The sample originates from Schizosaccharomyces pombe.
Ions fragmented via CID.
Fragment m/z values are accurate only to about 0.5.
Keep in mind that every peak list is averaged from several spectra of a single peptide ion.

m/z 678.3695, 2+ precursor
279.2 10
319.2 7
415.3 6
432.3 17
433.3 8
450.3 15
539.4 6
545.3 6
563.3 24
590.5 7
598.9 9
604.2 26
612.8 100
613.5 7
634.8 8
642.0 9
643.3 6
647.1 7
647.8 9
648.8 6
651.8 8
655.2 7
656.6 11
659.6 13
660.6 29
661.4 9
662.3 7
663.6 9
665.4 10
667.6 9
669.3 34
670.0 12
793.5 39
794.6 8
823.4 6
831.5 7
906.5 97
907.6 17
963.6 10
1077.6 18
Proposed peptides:
  DSLHQVLLGNFL: strong, 90%
Molecular formula: C62H98N16O18; Calculated mass: 1354.7245 Da; Explained intensity: 62%; Source protein: Probable proline--tRNA ligase, mitochondrial (SPBC24C6.03, O74765); Residues: 414-425
Peak labels: 279.2 = y2+, 450.3 = y4+, 793.5 = b7+, 906.5 = b8+, 963.6 = b9+, 1077.6 = b10+, 539.4 = b10++, 612.8 = b11++, 432.3 = y4-H2O+, 545.3 = y5-H2O+, 563.3 = y5+ or b5-H2O+, 669.3 = parent-H2O++, 794.6 = b7+ 13C, 907.6 = b8+ 13C